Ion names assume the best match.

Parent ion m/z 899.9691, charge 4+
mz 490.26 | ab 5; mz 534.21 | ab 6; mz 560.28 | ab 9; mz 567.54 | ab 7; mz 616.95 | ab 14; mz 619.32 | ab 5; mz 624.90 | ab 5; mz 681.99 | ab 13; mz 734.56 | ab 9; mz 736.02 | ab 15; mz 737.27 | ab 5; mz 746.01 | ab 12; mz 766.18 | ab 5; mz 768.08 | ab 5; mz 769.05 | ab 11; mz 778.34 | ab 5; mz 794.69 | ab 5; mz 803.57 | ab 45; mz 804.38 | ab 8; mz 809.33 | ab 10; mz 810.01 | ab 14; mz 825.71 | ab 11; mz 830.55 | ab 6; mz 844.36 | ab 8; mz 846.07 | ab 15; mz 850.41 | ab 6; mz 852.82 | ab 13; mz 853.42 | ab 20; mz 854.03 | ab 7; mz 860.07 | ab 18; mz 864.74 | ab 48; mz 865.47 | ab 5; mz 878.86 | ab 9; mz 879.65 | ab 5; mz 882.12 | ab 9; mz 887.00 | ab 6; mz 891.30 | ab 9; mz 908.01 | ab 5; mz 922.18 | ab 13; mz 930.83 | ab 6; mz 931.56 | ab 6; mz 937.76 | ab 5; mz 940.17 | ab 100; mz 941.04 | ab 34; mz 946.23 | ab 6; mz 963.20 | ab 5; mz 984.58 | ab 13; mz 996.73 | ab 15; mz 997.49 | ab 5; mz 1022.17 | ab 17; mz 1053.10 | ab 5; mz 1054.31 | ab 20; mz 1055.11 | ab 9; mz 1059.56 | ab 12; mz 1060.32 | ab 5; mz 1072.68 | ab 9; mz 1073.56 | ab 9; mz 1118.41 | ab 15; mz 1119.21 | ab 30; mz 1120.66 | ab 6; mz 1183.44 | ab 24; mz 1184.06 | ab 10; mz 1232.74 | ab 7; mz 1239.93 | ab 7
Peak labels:
681.99  y6
809.33  y15++
852.82  y16++ +S
940.17  y18++ +SS
996.73  y19++ +I
1118.41  y21++ +ED
1059.56  y27+++
1119.21  b8
560.28  b8++
803.57  b12++
746.01  y21+++ or b11++
Sequence: AFAMIIDK[TMT6plex]LEEDISSSM[Oxidation]TNSTAASRPPVTLR
Est. probability: 0.99
Monoisotopic mass: 3595.8429 Da; Precursor error: +1.2 ppm; Matched intensity: 34%; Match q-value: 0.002; Protein: Poly(rC)-binding protein 2 (PCBP2, Q15366); Residues: 71-101; Species: Homo sapiens; Measured neutral mass: 3595.847 Da; Residues the ladder does not order: A1-M4, I5-K8, L9-E10, E11-D12, M17-R25, P26-R31

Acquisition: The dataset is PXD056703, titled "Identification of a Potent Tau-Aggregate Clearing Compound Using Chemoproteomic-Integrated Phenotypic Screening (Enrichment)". Derived from Homo sapiens. Live SH-SY5Y cells treated with probe (5 µM) ± competitor (25 µM) 30 min; lysis, CuAAC click to biotin-azide, MeOH/CHCl3 precipitation, reduction/alkylation, streptavidin enrichment, on-bead trypsin digestion, TMT labelling, fractionation; Orbitrap Fusion Lumos. Protease: trypsin. The peptide ions were fragmented by CID; the mass spectrometer was Orbitrap Fusion Lumos. Fragment tolerance: 0.5 m/z.